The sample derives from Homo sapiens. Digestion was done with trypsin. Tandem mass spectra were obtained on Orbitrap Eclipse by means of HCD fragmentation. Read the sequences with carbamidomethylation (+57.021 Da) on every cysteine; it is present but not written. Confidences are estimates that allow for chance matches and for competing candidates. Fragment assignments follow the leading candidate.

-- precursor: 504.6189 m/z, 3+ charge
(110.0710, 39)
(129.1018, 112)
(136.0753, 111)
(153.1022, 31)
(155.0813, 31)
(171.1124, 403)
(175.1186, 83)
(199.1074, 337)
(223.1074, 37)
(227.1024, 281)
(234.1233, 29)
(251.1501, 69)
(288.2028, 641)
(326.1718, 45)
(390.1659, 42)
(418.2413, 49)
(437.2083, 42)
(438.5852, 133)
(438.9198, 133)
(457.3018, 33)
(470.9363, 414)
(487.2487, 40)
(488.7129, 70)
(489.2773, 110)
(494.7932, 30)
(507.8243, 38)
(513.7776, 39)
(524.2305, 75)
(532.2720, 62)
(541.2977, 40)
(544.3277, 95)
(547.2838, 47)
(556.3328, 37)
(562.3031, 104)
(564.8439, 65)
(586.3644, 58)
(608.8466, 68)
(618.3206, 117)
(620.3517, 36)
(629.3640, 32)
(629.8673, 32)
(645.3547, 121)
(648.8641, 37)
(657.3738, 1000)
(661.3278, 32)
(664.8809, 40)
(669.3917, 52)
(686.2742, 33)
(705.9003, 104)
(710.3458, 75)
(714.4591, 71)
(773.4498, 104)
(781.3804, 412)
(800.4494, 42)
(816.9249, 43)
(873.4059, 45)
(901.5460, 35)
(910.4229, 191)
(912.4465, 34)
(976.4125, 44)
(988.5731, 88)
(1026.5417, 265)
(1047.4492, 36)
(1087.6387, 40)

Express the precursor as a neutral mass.
The value is 1510.835 Da, the product of (m/z − 1.00728) and 3.

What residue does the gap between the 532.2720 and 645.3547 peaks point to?
For a gap of 113.0827, the match is leucine or isoleucine (L/I), with residue mass 113.0841.

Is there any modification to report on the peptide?
No, none to report.

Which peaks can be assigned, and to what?
y1 = 175.1186, y2 = 288.2028, y4 = 532.2720, y5 = 645.3547, y6 = 773.4498, y7 = 901.5460, y8 = 988.5731, y8++ = 494.7932, y9 = 1087.6387, y9++ = 544.3277, y10++ = 608.8466, y11++ = 657.3738, y11+++ = 438.5852, y12++ = 705.9003, y12+++ = 470.9363, b2 = 199.1074, y11-NH3++ = 648.8641, a2 = 171.1124, internal PE = 227.1024, internal PEV = 326.1718, internal PEVSK = 541.2977, internal PEVSKK = 669.3917, y11+++ M+1 = 438.9198

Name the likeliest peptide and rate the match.
TPPEVSKKLEDIR (prob. 99%)